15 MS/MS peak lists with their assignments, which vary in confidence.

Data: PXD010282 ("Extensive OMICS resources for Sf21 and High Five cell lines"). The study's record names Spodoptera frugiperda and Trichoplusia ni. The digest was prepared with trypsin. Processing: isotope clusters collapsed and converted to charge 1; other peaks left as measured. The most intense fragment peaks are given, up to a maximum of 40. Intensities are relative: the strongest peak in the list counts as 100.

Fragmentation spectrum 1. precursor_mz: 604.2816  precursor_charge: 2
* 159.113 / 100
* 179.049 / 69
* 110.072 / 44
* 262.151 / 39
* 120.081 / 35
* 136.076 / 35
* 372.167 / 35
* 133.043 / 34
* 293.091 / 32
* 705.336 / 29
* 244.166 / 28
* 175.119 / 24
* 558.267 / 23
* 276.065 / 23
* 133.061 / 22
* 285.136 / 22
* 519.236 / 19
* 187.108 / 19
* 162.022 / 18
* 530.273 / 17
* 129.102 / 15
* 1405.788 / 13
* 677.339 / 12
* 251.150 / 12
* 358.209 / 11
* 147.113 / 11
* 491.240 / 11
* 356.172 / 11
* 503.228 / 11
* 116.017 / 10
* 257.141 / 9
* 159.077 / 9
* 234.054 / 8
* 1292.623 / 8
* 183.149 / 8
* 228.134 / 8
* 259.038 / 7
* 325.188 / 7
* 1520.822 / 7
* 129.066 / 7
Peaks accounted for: H immonium at 110.07 | F immonium at 120.08 | C(cam) immonium at 133.04 | Y immonium at 136.08 | a(2) at 159.11 | y(1) at 179.05 | b(2) at 187.11 | int. IN at 228.13 | int. HF-CO at 257.14 | y(2)-NH3 at 276.07 | int. HF at 285.14 | y(2) at 293.09 | int. PIN at 325.19 | int. AHF at 356.17 | int. YAH at 372.17 | y(4) at 503.23 | int. YAHF at 519.24 | a(5) at 530.27 | b(5) at 558.27 | a(6) at 677.34 | b(6) at 705.34
Plausible peptides:
1. SVYAHFPINC(cam) - 0.99
Formula: C55H78N14O15S | Precursor mass error: -0.4 ppm | Bonds covered: 5 of 9 | Organism: Spodoptera frugiperda

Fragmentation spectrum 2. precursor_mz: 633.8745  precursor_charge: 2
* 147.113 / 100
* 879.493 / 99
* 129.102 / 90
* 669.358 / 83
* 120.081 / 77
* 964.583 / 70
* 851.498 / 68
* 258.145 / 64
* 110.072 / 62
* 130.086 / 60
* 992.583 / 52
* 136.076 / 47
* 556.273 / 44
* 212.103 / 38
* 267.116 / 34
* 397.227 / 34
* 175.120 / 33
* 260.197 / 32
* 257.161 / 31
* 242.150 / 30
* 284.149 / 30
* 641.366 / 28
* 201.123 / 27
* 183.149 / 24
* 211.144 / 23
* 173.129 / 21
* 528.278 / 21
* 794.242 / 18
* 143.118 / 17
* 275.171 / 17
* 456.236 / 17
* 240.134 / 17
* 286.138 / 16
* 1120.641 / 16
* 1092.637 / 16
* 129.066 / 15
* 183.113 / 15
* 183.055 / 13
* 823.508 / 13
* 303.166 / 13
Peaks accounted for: y(1)-H2O at 129.10 | y(1)-NH3 at 130.09 | y(1) at 147.11 | y(2)-H2O at 257.16 | y(2)-NH3 at 258.15 | y(2) at 275.17 | a(4) at 528.28 | b(4) at 556.27 | a(5) at 641.37 | b(5) at 669.36 | a(7) at 851.50 | b(7) at 879.49 | a(8) at 964.58 | b(8) at 992.58 | a(9) at 1092.64 | b(9) at 1120.64
Plausible peptides:
1. (fo)-RLEEIPLLQK - 0.45

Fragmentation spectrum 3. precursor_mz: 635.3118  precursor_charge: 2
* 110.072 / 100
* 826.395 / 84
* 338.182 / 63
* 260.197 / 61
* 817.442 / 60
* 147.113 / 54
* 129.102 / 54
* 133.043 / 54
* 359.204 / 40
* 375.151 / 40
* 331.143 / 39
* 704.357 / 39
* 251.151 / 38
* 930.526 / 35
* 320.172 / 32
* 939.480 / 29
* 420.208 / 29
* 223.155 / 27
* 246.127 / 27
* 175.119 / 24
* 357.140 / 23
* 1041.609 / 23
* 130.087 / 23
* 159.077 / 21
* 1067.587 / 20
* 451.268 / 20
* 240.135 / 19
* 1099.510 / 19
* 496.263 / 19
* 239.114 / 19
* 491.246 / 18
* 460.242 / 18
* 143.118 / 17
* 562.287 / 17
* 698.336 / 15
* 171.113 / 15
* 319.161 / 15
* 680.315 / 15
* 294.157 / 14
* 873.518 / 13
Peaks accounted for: H immonium at 110.07 | C(cam) immonium at 133.04 | a(2) at 143.12 | b(2) at 171.11 | y(1) at 175.12 | b(3) at 331.14 | y(3) at 359.20 | y(4) at 496.26 | y(5) at 698.34 | y(7) at 826.40 | y(8) at 939.48 | y(9) at 1099.51
Plausible peptides:
1. VAC(cam)IGAW(ox)HPSR - 0.75

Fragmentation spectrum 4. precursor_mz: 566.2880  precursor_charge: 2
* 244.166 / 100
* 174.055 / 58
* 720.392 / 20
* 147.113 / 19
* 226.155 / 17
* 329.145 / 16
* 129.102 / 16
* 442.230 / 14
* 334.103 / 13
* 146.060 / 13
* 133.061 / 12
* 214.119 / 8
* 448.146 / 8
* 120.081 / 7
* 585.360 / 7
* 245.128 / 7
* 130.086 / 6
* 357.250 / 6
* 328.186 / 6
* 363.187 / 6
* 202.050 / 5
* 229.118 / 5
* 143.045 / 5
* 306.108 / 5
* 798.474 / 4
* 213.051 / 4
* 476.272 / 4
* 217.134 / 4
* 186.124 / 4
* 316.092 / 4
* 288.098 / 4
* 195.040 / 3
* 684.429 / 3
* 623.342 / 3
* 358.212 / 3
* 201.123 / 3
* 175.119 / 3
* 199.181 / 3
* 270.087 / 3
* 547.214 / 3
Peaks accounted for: y(1)-H2O at 129.10 | y(1)-NH3 at 130.09 | y(1) at 147.11 | int. NV-CO at 186.12 | int. DL-CO at 201.12 | int. NV at 214.12 | y(2)-H2O at 226.16 | int. DL at 229.12 | y(2) at 244.17 | a(2) at 306.11 | b(2)-H2O at 316.09 | int. VDL at 328.19 | int. NVD at 329.15 | b(2) at 334.10 | y(3) at 357.25 | int. NVDL at 442.23 | b(3) at 448.15 | b(4) at 547.21 | y(5) at 585.36 | y(6) at 684.43 | y(7) at 798.47
Plausible peptides:
1. DW(diox)NVDLIPK - 0.90
Formula: C51H78N12O17 | Precursor mass error: +0.6 ppm | Bonds covered: 6 of 8

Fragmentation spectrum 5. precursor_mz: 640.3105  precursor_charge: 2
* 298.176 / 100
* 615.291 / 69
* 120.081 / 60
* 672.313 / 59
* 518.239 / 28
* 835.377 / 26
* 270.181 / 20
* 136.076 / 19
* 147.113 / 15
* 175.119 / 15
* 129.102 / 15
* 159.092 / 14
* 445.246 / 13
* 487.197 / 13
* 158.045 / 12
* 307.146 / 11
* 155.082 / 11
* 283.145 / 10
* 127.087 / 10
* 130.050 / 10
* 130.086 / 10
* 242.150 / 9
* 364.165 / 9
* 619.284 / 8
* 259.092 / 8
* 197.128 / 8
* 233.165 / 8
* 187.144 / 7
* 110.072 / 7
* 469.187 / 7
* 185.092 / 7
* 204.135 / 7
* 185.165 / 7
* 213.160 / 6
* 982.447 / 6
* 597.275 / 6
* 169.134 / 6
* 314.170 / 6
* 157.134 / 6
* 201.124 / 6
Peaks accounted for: F immonium at 120.08 | int. GP-CO at 127.09 | y(1)-H2O at 129.10 | y(1)-NH3 at 130.09 | Y immonium at 136.08 | y(1) at 147.11 | int. GP at 155.08 | b(2) at 185.09 | int. VL-CO at 185.17 | y(2) at 204.14 | int. VL at 213.16 | a(3) at 270.18 | b(3) at 298.18 | y(3) at 364.17 | b(4) at 445.25 | int. PPGC(cam)G at 469.19 | y(5) at 518.24 | y(6) at 615.29 | y(7) at 672.31 | y(8) at 835.38 | y(9) at 982.45
Plausible peptides:
1. (fo)-GVLFYGPPGC(cam)GK - 0.90
Formula: C59H86N14O16S | Precursor mass error: -0.2 ppm | Bonds covered: 9 of 11

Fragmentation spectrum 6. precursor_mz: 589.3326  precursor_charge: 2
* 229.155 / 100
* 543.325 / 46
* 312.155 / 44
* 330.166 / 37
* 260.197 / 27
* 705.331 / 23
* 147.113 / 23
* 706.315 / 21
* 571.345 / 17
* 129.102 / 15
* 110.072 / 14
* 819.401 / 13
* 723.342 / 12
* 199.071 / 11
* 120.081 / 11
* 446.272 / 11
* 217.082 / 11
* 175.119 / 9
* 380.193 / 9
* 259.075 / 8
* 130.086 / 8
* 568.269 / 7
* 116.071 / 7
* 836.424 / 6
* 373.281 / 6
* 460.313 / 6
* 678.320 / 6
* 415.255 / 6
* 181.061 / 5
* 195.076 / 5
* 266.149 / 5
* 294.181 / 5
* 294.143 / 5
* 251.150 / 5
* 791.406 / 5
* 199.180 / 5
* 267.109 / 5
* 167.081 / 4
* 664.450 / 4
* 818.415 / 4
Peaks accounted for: H immonium at 110.07 | y(2) at 229.16 | int. IEH at 380.19 | b(5)-H2O at 568.27 | b(6)-H2O at 705.33 | b(6)-NH3 at 706.32 | b(6) at 723.34 | b(7)-H2O at 818.42 | b(7)-NH3 at 819.40 | b(7) at 836.42
Plausible peptides:
1. QNTIEHLLPL - 0.70

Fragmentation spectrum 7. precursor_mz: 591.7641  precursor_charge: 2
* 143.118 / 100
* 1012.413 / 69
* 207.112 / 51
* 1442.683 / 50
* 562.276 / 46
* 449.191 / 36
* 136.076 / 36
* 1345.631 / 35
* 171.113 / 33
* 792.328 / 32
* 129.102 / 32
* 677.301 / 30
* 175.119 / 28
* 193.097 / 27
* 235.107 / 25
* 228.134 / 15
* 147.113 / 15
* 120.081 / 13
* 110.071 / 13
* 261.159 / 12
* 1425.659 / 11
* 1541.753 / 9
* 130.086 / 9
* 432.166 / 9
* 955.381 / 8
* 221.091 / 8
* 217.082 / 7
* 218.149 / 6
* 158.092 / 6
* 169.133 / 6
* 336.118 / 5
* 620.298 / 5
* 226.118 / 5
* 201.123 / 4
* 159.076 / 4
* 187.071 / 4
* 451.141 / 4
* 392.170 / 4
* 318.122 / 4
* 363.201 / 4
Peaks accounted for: Y immonium at 136.08 | a(2) at 143.12 | y(1)-NH3 at 158.09 | b(2) at 171.11 | y(1) at 175.12 | int. GY-CO at 193.10 | int. GY at 221.09 | b(3) at 228.13 | y(2)-NH3 at 318.12 | int. GYD at 336.12 | y(3) at 392.17 | y(4)-NH3 at 432.17 | y(4) at 449.19 | y(5) at 562.28 | y(6) at 677.30 | y(7) at 792.33 | y(9) at 1012.41
Plausible peptides:
1. AVGYDDIGGC(cam)R - 0.99
Formula: C48H75N15O18S | Precursor mass error: +0.1 ppm | Bonds covered: 8 of 10

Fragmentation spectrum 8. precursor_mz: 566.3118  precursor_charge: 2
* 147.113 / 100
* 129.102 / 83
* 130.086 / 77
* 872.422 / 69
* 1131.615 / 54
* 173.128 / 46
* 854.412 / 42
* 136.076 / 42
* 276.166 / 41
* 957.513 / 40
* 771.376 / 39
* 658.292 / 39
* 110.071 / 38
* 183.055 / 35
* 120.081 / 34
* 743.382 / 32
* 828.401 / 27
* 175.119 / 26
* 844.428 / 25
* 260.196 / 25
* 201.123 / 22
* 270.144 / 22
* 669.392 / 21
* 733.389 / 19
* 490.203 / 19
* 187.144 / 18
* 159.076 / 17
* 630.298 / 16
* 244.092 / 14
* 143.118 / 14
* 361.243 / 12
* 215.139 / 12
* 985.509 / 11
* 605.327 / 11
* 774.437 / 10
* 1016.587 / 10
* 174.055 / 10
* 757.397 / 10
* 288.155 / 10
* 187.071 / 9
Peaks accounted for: y(1)-H2O at 129.10 | y(1)-NH3 at 130.09 | y(1) at 147.11 | y(2) at 260.20 | y(3) at 361.24 | b(3) at 490.20 | a(5) at 630.30 | b(5) at 658.29 | a(6) at 743.38 | b(6) at 771.38 | a(7) at 844.43 | b(7)-H2O at 854.41 | b(7) at 872.42 | a(8) at 957.51 | b(8) at 985.51 | y(8) at 1016.59 | precursor at 1131.62
Plausible peptides:
1. DW(diox)RPAITIK - 0.85
Formula: C51H82N14O15 | Precursor mass error: +0.6 ppm | Bonds covered: 6 of 8 | Organism: Spodoptera frugiperda

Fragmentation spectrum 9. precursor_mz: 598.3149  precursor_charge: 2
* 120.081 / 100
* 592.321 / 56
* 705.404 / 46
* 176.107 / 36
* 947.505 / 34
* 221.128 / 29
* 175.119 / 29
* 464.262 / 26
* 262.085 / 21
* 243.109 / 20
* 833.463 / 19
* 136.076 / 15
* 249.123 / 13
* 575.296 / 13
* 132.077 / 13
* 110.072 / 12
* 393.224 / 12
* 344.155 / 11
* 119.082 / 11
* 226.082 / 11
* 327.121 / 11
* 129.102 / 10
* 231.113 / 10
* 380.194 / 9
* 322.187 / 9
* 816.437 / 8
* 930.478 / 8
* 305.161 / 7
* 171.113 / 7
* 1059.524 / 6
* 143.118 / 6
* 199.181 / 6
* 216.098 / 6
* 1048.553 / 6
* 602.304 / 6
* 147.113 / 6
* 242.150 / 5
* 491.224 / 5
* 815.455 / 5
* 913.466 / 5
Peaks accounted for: F immonium at 120.08 | y(1) at 175.12 | int. TN at 216.10 | a(2) at 221.13 | b(2)-H2O at 231.11 | int. QI at 242.15 | int. NQ at 243.11 | b(2) at 249.12 | y(2)-NH3 at 305.16 | y(2) at 322.19 | int. TNQ at 344.16 | y(3) at 393.22 | y(4) at 464.26 | b(4) at 491.22 | y(5)-NH3 at 575.30 | y(5) at 592.32 | y(6) at 705.40 | y(7)-NH3 at 816.44 | y(7) at 833.46 | y(8)-NH3 at 930.48 | y(8) at 947.51 | y(9) at 1048.55
Plausible peptides:
1. FTNQIQAAFR - 0.99
Formula: C54H82N16O15 | Precursor mass error: +0.6 ppm | Bonds covered: 9 of 9

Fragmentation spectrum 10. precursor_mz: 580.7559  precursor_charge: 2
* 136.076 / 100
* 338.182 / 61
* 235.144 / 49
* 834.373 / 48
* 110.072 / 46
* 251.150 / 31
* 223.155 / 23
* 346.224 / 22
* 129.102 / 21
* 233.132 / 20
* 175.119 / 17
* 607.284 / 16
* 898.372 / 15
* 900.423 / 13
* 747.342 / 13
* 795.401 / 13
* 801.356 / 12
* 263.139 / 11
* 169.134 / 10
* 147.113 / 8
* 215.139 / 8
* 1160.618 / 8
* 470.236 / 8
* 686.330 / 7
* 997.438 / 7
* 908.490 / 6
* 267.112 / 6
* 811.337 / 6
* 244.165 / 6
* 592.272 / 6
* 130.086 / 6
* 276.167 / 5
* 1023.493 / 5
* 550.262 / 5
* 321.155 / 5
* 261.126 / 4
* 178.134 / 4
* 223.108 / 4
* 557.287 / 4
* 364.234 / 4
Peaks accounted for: Y immonium at 136.08 | y(1) at 175.12 | a(2) at 235.14 | b(2) at 263.14 | y(2)-NH3 at 321.16 | y(2) at 338.18 | y(4) at 550.26 | y(5) at 607.28 | y(7)-CH4SO at 747.34 | y(7) at 811.34 | y(8)-CH4SO at 834.37 | y(8) at 898.37 | y(9)-CH4SO at 997.44
Plausible peptides:
1. VYSGM(ox)GPDYR - 0.99
Formula: C50H73N13O17S | Precursor mass error: +0.4 ppm | Bonds covered: 6 of 9

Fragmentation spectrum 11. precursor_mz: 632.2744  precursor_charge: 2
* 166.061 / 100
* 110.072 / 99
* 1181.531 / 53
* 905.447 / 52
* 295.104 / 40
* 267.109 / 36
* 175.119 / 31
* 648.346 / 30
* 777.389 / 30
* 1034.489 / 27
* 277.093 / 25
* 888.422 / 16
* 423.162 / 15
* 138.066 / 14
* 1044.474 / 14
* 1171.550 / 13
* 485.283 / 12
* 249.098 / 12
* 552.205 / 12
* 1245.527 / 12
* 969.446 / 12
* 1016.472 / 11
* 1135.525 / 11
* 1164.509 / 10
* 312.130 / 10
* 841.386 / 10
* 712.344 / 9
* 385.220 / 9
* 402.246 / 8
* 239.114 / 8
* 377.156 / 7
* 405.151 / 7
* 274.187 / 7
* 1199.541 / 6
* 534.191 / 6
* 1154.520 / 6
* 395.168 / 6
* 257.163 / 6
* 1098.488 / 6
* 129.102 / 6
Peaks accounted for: H immonium at 110.07 | a(1) at 138.07 | b(1) at 166.06 | y(1) at 175.12 | y(2)-NH3 at 257.16 | a(2) at 267.11 | y(2) at 274.19 | b(2)-H2O at 277.09 | b(2) at 295.10 | y(3)-NH3 at 385.22 | a(3) at 395.17 | y(3) at 402.25 | b(3)-H2O at 405.15 | b(3) at 423.16 | y(4)-CH4SO at 485.28 | b(4)-H2O at 534.19 | b(4) at 552.21 | y(5)-CH4SO at 648.35 | y(5) at 712.34 | y(6)-CH4SO at 777.39 | y(6) at 841.39 | y(7)-CH4SO at 905.45 | y(7) at 969.45 | y(8)-CH4SO at 1034.49 | y(8) at 1098.49
Plausible peptides:
1. (fo)-HEQEYM(ox)QVR - 0.90
Formula: C52H78N16O19S | Precursor mass error: -0.6 ppm | Bonds covered: 7 of 8 | Organism: Spodoptera frugiperda

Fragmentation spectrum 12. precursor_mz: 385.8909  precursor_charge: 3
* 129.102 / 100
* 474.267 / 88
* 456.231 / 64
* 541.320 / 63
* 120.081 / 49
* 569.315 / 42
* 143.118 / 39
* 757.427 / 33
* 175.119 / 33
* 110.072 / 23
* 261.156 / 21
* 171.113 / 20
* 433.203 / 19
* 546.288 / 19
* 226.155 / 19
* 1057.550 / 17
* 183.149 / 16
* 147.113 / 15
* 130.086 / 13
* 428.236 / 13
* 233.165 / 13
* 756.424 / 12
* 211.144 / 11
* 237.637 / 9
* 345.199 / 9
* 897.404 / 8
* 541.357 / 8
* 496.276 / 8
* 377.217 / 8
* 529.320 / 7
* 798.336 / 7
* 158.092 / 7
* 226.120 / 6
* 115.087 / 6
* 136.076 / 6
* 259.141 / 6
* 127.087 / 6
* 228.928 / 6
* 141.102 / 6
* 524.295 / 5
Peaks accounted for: y(1)-NH3 at 158.09 | y(1) at 175.12 | y(4)²⁺ at 237.64 | y(2)-NH3 at 259.14 | y(3) at 377.22 | a(5) at 428.24 | b(5) at 456.23 | y(4) at 474.27 | a(6) at 541.32 | b(6) at 569.32
Plausible peptides:
1. RGGGQIIPTTR - 0.99
Formula: C48H86N18O15 | Precursor mass error: -1.0 ppm | Bonds covered: 5 of 10

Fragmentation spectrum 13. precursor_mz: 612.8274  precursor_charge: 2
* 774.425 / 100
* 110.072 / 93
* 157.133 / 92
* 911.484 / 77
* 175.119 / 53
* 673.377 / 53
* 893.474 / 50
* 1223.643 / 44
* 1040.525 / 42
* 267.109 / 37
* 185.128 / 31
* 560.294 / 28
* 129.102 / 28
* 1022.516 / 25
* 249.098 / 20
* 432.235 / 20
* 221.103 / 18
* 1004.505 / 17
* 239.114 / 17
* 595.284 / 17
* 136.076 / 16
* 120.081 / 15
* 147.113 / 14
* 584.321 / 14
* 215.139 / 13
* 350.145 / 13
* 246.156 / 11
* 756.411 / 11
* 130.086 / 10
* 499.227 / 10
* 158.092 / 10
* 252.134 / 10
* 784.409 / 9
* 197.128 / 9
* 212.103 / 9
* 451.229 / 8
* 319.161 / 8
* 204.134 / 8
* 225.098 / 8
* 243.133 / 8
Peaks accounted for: H immonium at 110.07 | a(2) at 157.13 | y(1)-NH3 at 158.09 | y(1) at 175.12 | b(2) at 185.13 | int. TL-H2O at 197.13 | int. TL at 215.14 | int. HT-H2O at 221.10 | int. HT at 239.11 | int. IE at 243.13 | y(2) at 246.16 | int. EH-H2O at 249.10 | int. EH at 267.11 | y(3) at 432.24 | b(4) at 451.23 | y(4) at 560.29 | y(5) at 673.38 | y(6)-H2O at 756.41 | y(6) at 774.43 | y(7)-H2O at 893.47 | y(7) at 911.48 | y(8)-H2O at 1022.52 | y(8) at 1040.53
Plausible peptides:
1. AIEHTLQWAR - 0.99
Formula: C55H85N17O15 | Precursor mass error: -0.7 ppm | Bonds covered: 8 of 9

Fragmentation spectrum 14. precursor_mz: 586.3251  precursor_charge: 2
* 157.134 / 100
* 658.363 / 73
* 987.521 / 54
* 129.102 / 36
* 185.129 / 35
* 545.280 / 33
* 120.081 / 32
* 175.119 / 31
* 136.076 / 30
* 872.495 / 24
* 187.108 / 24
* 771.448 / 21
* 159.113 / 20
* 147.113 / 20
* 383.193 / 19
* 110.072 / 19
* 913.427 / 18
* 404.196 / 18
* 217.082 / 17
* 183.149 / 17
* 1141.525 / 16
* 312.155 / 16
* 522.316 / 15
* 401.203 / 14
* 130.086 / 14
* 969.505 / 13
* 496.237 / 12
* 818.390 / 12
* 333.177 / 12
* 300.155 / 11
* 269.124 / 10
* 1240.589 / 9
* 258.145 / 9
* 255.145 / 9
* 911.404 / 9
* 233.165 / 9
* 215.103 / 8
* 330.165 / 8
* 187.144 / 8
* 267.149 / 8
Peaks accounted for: a(2) at 157.13 | y(1) at 175.12 | b(2) at 185.13 | int. DT at 217.08 | b(3) at 300.16 | int. IDT-H2O at 312.16 | int. IDT at 330.17 | b(4)-H2O at 383.19 | b(4) at 401.20 | y(4) at 545.28 | y(5) at 658.36 | y(6) at 771.45 | y(7) at 872.50 | y(8)-H2O at 969.51 | y(8) at 987.52
Plausible peptides:
1. AIDTIINQQR - 0.99
Formula: C49H86N16O17 | Precursor mass error: -0.0 ppm | Bonds covered: 6 of 9

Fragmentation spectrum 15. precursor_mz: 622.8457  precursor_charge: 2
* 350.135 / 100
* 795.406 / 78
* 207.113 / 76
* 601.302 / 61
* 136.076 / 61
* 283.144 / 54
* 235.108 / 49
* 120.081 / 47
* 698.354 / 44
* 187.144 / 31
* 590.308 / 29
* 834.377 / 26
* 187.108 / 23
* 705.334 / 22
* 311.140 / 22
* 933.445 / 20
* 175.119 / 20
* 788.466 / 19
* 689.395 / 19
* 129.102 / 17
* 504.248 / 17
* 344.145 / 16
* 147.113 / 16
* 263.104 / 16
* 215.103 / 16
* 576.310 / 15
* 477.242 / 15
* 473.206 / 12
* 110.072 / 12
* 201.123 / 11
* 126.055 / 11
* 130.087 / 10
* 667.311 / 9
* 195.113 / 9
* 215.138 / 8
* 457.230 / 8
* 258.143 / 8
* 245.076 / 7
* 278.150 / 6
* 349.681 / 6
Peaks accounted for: y(1) at 175.12 | a(2) at 187.11 | b(2) at 215.10 | b(3) at 344.15 | b(4) at 457.23 | y(5) at 477.24 | y(6) at 576.31 | y(7) at 689.40 | y(8) at 788.47
Plausible peptides:
1. VDEIVLVGGSTR - 0.90
Formula: C53H93N15O19 | Precursor mass error: -0.3 ppm | Bonds covered: 7 of 11